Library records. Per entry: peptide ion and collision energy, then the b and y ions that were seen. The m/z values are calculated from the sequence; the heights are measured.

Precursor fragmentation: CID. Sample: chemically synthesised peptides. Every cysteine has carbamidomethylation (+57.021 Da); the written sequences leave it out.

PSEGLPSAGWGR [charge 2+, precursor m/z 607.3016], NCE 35
1. mz: 185.092, int: 0.01 (b2)
2. mz: 314.135, int: 0.04 (b3)
3. mz: 371.156, int: 0.04 (b4)
4. mz: 475.241, int: 0.04 (y4)
5. mz: 484.240, int: 0.29 (b5)
6. mz: 515.259, int: 0.01 (y10^2+)
7. mz: 546.278, int: 0.02 (y5)
8. mz: 558.775, int: 0.02 (y11^2+)
9. mz: 581.293, int: 0.01 (b6)
10. mz: 633.310, int: 0.02 (y6)
11. mz: 730.363, int: 1.00 (y7)
12. mz: 739.362, int: 0.01 (b8)
13. mz: 843.447, int: 0.04 (y8)
14. mz: 900.469, int: 0.09 (y9)
15. mz: 982.463, int: 0.01 (b10)
16. mz: 1029.511, int: 0.07 (y10)
17. mz: 1039.484, int: 0.01 (b11)
18. mz: 1116.543, int: 0.03 (y11)

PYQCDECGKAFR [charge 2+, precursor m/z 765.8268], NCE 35
1. mz: 261.123, int: 0.14 (b2)
2. mz: 322.187, int: 0.19 (y2)
3. mz: 369.689, int: 0.04 (y6^2+)
4. mz: 389.182, int: 0.37 (b3)
5. mz: 393.224, int: 0.38 (y3)
6. mz: 491.724, int: 0.01 (y8^2+)
7. mz: 521.319, int: 0.11 (y4)
8. mz: 549.213, int: 0.08 (b4)
9. mz: 569.718, int: 0.02 (b9^2+)
10. mz: 571.740, int: 0.10 (y9^2+)
11. mz: 578.341, int: 0.29 (y5)
12. mz: 605.237, int: 0.02 (b10^2+)
13. mz: 635.769, int: 0.61 (y10^2+)
14. mz: 664.240, int: 0.83 (b5)
15. mz: 717.300, int: 0.88 (y11^2+)
16. mz: 738.372, int: 0.60 (y6)
17. mz: 793.282, int: 0.11 (b6)
18. mz: 867.414, int: 1.00 (y7)
19. mz: 953.313, int: 0.08 (b7)
20. mz: 982.441, int: 0.56 (y8)
21. mz: 1010.334, int: 0.04 (b8)
22. mz: 1138.429, int: 0.21 (b9)
23. mz: 1142.472, int: 0.94 (y9)
24. mz: 1209.466, int: 0.14 (b10)
25. mz: 1270.530, int: 0.29 (y10)
26. mz: 1356.535, int: 0.15 (b11)
27. mz: 1433.594, int: 0.02 (y11)

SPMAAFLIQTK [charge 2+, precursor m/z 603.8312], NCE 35
1. mz: 185.092, int: 0.04 (b2)
2. mz: 248.160, int: 0.12 (y2)
3. mz: 301.697, int: 0.03 (y5^2+)
4. mz: 316.133, int: 0.10 (b3)
5. mz: 375.231, int: 0.03 (y6^2+)
6. mz: 376.219, int: 0.35 (y3)
7. mz: 387.170, int: 0.31 (b4)
8. mz: 410.750, int: 0.01 (y7^2+)
9. mz: 446.269, int: 0.02 (y8^2+)
10. mz: 458.207, int: 0.45 (b5)
11. mz: 489.303, int: 0.64 (y4)
12. mz: 511.789, int: 0.28 (y9^2+)
13. mz: 560.315, int: 0.32 (y10^2+)
14. mz: 718.359, int: 0.42 (b7)
15. mz: 749.456, int: 0.97 (y6)
16. mz: 820.493, int: 1.00 (y7)
17. mz: 831.443, int: 0.35 (b8)
18. mz: 891.530, int: 0.56 (y8)
19. mz: 959.502, int: 0.13 (b9)
20. mz: 1022.570, int: 0.26 (y9)
21. mz: 1060.550, int: 0.10 (b10)